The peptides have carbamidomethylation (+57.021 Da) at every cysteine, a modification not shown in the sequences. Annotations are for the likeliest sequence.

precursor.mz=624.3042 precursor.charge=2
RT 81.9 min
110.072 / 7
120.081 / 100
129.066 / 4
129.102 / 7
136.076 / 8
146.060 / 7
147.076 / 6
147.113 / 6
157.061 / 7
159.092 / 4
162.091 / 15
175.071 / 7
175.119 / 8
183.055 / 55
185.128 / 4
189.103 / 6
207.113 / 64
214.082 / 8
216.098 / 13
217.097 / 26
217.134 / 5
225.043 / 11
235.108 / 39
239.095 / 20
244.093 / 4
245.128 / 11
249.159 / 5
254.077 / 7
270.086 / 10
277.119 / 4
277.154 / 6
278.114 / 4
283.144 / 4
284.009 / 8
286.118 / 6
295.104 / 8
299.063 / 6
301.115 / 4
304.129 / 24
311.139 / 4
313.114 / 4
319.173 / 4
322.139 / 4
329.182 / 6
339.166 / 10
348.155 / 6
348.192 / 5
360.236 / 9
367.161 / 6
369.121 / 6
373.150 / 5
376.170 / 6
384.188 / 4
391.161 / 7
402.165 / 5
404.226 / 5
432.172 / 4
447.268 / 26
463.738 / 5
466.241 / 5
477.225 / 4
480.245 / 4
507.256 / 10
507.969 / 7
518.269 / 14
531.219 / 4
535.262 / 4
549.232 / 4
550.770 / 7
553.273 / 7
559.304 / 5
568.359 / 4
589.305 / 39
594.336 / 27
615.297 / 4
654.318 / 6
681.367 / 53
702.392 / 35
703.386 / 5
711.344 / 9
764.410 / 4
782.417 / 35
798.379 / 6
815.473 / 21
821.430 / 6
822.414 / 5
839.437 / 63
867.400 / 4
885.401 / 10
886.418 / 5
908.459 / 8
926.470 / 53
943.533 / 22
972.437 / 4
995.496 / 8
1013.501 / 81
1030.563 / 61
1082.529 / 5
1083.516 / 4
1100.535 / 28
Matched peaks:
  147.113 y1 +K
  360.236 y3 +GR
  447.268 y4 +S
  594.336 y5 +F
  681.367 y6 +S
  782.417 y7 +T
  839.437 y8 +G
  926.470 y9 +S
  463.738 y9++
  1013.501 y10 +S
  507.256 y10++
  1100.535 y11 +S
  550.770 y11++
  235.108 b2 +FS
  322.139 b3 +S
  129.102 y1-H2O
  764.410 y7-H2O
  821.430 y8-H2O
  822.414 y8-NH3
  908.459 y9-H2O
  995.496 y10-H2O
  1082.529 y11-H2O
  1083.516 y11-NH3
  217.097 b2-H2O
  304.129 b3-H2O
  391.161 b4-H2O
  549.232 b6-H2O
  207.113 a2
  615.297 precursor-H2O++
  147.076 int(SS-CO)
  157.061 int(SS-H2O)
  175.071 int(SS)
  120.081 immonium F
Proposed peptide: FSSSGTSFSGRK 0.99
Mods: none
Elemental formula: C53H82N16O19
Calculated mass: 1246.5942 Da
From protein: Nuclear pore complex protein Nup153 (NUP153, P49790)
Residues: 1455-1466
Precursor neutral mass: 1246.594 Da

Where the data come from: This sample is of Homo sapiens origin. Experimental condition: strain: HEK293T; material: cells; method: Q Exactive, data-dependent MS/MS. MS/MS fragmentation: HCD.